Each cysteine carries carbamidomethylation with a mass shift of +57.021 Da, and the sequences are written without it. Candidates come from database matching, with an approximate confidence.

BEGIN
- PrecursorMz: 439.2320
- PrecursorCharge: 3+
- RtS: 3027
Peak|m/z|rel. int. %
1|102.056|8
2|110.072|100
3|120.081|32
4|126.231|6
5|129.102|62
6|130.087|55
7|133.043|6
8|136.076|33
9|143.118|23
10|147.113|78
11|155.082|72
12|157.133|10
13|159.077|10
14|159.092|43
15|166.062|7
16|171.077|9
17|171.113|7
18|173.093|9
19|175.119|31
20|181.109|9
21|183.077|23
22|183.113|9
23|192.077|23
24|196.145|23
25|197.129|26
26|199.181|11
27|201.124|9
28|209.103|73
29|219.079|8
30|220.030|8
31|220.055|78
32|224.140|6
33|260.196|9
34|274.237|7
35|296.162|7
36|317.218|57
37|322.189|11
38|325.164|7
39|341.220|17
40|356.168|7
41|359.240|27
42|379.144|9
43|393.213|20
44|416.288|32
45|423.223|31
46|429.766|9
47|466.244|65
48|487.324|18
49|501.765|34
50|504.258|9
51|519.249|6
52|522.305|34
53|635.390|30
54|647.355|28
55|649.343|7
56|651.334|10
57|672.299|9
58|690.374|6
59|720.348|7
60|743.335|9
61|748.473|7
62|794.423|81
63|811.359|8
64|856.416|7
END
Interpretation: EALAHFCAVGLK
Probability: 0.99
Mods: only the fixed ones | Molecular formula: C59H94N16O16S | Calculated mass: 1314.6754 Da | Precursor mass error: -1.0 ppm | Cleavages seen: 9 of 11 | Species: Drosophila melanogaster | Measured neutral mass: 1314.674 Da | Stretches of unproven order: E1-L3
Interpreted peaks: [(102.06, "a1"), (110.07, "imm. H"), (120.08, "imm. F"), (129.10, "y1-H2O"), (130.09, "y1-NH3"), (133.04, "imm. C(cam)"), (143.12, "AV-CO internal"), (147.11, "y1"), (171.11, "AV internal"), (173.09, "a2"), (181.11, "AH-CO internal"), (183.08, "b2-H2O"), (209.10, "AH internal"), (260.20, "y2"), (296.16, "b3-H2O"), (317.22, "y3"), (322.19, "LAH internal"), (341.22, "AVGL internal"), (379.14, "FCA internal"), (416.29, "y4"), (466.24, "y8++"), (487.32, "y5"), (501.77, "y9++"), (504.26, "b5-H2O"), (647.36, "y6"), (794.42, "y7"), (811.36, "b7-H2O")]
Probable co-eluting peptide: QLLYAIR (2+), giving y1 175.12, y3 359.24, y4 522.31, y5 635.39, y6 748.47

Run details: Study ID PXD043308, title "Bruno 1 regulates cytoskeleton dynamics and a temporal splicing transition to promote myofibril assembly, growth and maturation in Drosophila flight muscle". The sample was prepared from Drosophila melanogaster. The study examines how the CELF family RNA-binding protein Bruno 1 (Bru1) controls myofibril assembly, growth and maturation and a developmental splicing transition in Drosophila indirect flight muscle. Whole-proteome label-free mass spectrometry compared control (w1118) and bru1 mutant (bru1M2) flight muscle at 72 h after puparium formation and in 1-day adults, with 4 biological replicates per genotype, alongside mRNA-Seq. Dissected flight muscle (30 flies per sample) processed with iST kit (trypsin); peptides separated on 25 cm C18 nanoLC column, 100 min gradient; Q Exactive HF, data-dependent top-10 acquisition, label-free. Sample conditions: material: flight muscle. Protease: trypsin. Spectra were recorded on Q Exactive HF using HCD fragmentation.